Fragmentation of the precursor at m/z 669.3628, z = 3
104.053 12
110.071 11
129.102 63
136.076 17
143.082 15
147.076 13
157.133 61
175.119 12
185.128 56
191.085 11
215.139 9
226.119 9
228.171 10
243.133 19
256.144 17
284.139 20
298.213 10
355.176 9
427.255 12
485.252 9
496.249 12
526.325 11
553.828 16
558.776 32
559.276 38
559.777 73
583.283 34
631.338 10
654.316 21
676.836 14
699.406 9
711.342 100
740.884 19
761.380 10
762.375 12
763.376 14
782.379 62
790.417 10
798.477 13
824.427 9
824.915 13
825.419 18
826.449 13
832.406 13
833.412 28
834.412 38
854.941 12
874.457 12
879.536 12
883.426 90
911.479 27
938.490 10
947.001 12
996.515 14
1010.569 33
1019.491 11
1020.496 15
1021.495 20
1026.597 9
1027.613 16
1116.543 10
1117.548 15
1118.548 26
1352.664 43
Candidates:
1) LALEVKPQMITAGASAYSR, 0.99
Modified residues: none
Elemental formula: C88H148N24O27S
Theoretical neutral mass: 2005.0666 Da
Precursor error: -0.0 ppm
Intensity explained: 54%
Protein match: Serine hydroxymethyltransferase (glyA, B2UM06)
Residues: 307-325
Measured neutral mass: 2005.067 Da
Matched peaks:
175.119 y1
496.249 y4
583.283 y5
654.316 y6
711.342 y7
782.379 y8
883.426 y9
996.515 y10
1352.664 y13
676.836 y13²⁺
740.884 y14²⁺
790.417 y15²⁺
854.941 y16²⁺
911.479 y17²⁺
947.001 y18²⁺
185.128 b2
298.213 b3
427.255 b4
526.325 b5
879.536 b8
1010.569 b9
938.490 y18-NH3²⁺
157.133 a2
215.139 int(IT)
226.119 int(PQ)
228.171 int(VK)
243.133 int(LE)
485.252 int(KPQM)
104.053 immonium M
136.076 immonium Y

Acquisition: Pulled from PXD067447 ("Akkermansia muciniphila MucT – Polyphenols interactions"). In terms of species, the sample is from Akkermansia muciniphila ATCC BAA-835. Sample conditions: strain: MucT (ATCC BAA-835); material: cells; medium: basal medium; treatment: vehicle control; time: 12 h. Cleavage enzyme: trypsin. Fragmentation by HCD; spectra measured on Orbitrap Exploris 480.